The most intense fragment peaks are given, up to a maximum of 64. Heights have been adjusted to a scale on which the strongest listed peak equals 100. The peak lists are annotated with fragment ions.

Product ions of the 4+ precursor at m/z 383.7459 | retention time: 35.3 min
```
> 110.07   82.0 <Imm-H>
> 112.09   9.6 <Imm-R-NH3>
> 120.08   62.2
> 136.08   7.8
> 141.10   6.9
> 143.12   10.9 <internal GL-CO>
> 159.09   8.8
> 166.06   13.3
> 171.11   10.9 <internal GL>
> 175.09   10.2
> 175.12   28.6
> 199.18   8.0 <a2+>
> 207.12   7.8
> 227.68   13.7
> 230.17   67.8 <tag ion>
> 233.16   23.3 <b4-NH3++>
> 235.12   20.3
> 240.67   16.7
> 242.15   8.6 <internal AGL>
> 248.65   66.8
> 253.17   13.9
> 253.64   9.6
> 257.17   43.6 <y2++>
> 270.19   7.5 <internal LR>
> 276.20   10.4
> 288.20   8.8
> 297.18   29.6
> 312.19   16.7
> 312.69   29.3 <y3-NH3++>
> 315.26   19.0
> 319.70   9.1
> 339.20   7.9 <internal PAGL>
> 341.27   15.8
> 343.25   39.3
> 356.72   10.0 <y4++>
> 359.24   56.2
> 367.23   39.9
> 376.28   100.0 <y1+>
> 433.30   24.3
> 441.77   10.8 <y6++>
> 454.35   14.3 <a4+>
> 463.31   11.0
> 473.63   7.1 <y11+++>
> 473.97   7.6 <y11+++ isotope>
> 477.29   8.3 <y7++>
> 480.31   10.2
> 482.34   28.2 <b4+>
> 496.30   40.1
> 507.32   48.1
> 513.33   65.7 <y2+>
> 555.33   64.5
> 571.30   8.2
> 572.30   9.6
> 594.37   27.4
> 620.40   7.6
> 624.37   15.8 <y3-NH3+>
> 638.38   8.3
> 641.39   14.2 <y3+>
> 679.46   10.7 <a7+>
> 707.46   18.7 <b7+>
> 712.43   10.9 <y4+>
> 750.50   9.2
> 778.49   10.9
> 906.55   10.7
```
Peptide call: LLRVPAGLAQHK[TMT6plex]
Estimated confidence: near certain
Modified residues: a TMT 6/10/11-plex tag on K12
Formula: C67[13C]4H123N20[15N]O16
Calculated mass: 1530.9561 Da
Precursor mass error: -1.1 ppm
Taxon: Mus musculus
Precursor neutral mass: 1530.954 Da
Order not shown by the fragments: L2-V4

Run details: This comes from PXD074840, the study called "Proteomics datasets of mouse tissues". In terms of species, the sample is from Mus musculus. Sample details: strain: C57BL/6N; sex: male and female mixed in TMT set. The protease here was trypsin. The measurements used Orbitrap Exploris 240 as the mass spectrometer and HCD for fragmentation.